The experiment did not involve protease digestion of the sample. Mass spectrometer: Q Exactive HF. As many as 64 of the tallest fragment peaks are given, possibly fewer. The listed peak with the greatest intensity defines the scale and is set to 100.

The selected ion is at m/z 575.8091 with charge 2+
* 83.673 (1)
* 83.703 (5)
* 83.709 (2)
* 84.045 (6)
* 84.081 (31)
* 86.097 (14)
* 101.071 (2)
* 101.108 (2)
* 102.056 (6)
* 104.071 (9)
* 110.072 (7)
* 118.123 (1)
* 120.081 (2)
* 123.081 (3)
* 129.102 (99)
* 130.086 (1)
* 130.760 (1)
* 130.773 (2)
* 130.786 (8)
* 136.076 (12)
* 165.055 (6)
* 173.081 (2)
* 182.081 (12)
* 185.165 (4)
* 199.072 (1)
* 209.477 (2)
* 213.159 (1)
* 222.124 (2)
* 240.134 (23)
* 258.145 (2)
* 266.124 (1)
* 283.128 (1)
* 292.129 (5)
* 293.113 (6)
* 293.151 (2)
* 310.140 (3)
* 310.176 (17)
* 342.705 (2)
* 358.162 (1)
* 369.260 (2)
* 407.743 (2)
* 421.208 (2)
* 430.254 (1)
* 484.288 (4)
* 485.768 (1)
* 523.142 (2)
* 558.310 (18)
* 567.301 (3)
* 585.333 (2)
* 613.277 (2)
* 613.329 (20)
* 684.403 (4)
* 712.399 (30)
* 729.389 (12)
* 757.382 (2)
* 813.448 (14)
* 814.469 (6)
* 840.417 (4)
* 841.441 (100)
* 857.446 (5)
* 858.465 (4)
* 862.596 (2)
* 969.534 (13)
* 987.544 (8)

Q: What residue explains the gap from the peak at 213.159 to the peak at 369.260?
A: The match is arginine (R): gap 156.101, residue mass 156.101.

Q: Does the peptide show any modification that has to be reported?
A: No modifications to list.

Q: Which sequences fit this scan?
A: VIRDEVEKY - 0.99

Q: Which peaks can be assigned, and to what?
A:
841.44: b7
84.08: immonium K-NH3
712.40: b6
240.13: internal EK-H2O
613.33: b5
310.18: y2
813.45: a7
86.10: immonium L/I
969.53: b8
182.08: y1
136.08: immonium Y
84.05: immonium E-H2O
102.06: immonium E
185.17: a2
484.29: b4
684.40: a6
567.30: parent-NH3^2
258.15: internal EK
369.26: b3
421.21: y3-H2O
293.15: y2-NH3
585.33: a5
101.11: immonium K
358.16: internal EVE
213.16: b2

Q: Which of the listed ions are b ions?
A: b2, b3, b4, b5, b6, b7 and b8.

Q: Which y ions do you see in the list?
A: y1 and y2.

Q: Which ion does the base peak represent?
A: The signal at m/z 841.441 corresponds to b7, namely the first 7 residues (VIRDEVE), charge 1+.